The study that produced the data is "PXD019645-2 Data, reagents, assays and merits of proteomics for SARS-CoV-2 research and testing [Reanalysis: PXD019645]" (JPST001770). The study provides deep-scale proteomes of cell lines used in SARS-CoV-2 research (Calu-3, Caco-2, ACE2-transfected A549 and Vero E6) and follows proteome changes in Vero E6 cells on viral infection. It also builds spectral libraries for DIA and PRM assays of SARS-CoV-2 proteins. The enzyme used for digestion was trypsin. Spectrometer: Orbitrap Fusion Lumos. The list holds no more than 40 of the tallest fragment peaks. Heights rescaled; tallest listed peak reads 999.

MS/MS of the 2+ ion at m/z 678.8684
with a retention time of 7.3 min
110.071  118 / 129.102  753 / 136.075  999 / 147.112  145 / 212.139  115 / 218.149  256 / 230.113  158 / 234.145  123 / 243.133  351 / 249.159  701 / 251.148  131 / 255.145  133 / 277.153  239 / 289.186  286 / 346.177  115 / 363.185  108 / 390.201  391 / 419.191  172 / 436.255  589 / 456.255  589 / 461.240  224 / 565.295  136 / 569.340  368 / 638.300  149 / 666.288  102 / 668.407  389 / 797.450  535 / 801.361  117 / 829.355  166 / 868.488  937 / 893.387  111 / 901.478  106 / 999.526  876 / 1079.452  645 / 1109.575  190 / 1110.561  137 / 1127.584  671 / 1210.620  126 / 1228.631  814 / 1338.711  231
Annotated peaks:
- 456.255: y4
- 569.340: y5 +L
- 668.407: y6 +V
- 797.450: y7 +E
- 868.488: y8 +A
- 999.526: y9 +M
- 1127.584: y10 +Q
- 1228.631: y11 +T
- 901.478: b8
- 255.145: y2-NH3
- 1109.575: y10-H2O
- 1110.561: y10-NH3
- 1210.620: y11-H2O
- 212.139: b2-H2O
- 230.113: internal TQ
Peptide call: KTQMAEVLPSPR
Confidence: 99%
Runners-up: n/a
Theoretical neutral mass: 1355.7231 Da
Precursor mass error: -0.6 ppm
Backbone bonds with an ion: 8 of 11
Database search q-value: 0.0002
Order not shown by the fragments: P9-R12